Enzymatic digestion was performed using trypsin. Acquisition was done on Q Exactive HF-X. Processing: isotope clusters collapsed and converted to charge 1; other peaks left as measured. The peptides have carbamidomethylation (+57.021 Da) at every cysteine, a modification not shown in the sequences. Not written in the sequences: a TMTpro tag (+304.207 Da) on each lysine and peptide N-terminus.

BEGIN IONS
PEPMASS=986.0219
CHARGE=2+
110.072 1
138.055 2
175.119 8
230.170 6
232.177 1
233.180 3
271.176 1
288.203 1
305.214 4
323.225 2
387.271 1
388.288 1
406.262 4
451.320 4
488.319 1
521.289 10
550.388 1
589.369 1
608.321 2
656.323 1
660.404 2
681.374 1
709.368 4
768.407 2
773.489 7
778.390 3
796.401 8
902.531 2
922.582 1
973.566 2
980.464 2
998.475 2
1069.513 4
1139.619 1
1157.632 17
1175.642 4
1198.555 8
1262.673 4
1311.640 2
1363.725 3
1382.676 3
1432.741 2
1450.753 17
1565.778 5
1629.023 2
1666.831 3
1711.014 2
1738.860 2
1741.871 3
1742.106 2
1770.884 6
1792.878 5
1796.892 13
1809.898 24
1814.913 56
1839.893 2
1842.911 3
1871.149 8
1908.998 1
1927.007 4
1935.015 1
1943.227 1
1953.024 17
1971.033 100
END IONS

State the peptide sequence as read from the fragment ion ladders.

The precursor is at m/z 986.0219, its charge is 2+, and its neutral mass is 1970.029 Da.

Stepping through the y ions from the C-terminus, beginning from water plus a proton (19.018):
y1 175.119: +156.101 = R
y2 288.203: +113.084 = L/I
y3 387.271: +99.068 = V
y4 488.319: +101.048 = T
y5 589.369: +101.050 = T
y6 660.404: +71.035 = A
y7 773.489: +113.085 = L/I
y8 902.531: +129.042 = E
y9 973.566: +71.035 = A
y ion 1175.642: +202.076 = maybe A + M, or D + S, or T + T; order not shown
y ion 1262.673: +87.031 = S
y ion 1363.725: +101.052 = T
y ion 1450.753: +87.028 = S
y ion 1565.778: +115.025 = D
Gap from the last y ion to MH+: 405.26 = T with the terminal +304.21

b ladder as read from the N-terminus, with a proton (1.007) as the base:
b1 406.262: +405.255 = T with the terminal +304.21
b2 521.289: +115.027 = D
b3 608.321: +87.032 = S
b4 709.368: +101.047 = T
b5 796.401: +87.033 = S
b ion 998.475: +202.074 = maybe A + M, or D + S; order not shown
b ion 1069.513: +71.038 = A
b ion 1198.555: +129.042 = E
b ion 1311.640: +113.085 = L/I
b ion 1382.676: +71.036 = A

Result: TDSTS(202.074 Da)AELATTVLR, incomplete where a mass is shown. L is written for L/I.

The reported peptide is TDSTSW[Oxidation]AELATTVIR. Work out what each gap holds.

W[Oxidation] accounts for the 202.074 gap (calc. 202.074).
The whole peptide comes to 1970.028 Da, against 1970.029 measured.

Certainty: 90%
Labelled peaks: 175.119 -> y1 | 288.203 -> y2 | 387.271 -> y3 | 488.319 -> y4 | 589.369 -> y5 | 660.404 -> y6 | 773.489 -> y7 | 902.531 -> y8 | 973.566 -> y9 | 1175.642 -> y10 | 1262.673 -> y11 | 1363.725 -> y12 | 1450.753 -> y13 | 1565.778 -> y14 | 406.262 -> b1 | 521.289 -> b2 | 608.321 -> b3 | 709.368 -> b4 | 796.401 -> b5 | 998.475 -> b6 | 1069.513 -> b7 | 1198.555 -> b8 | 1311.640 -> b9 | 1382.676 -> b10 | 271.176 -> y2-NH3 | 1157.632 -> y10-H2O | 1432.741 -> y13-H2O | 778.390 -> b5-H2O | 980.464 -> b6-H2O | 681.374 -> a4 | 768.407 -> a5 | 1971.033 -> precursor | 305.214 -> intact tag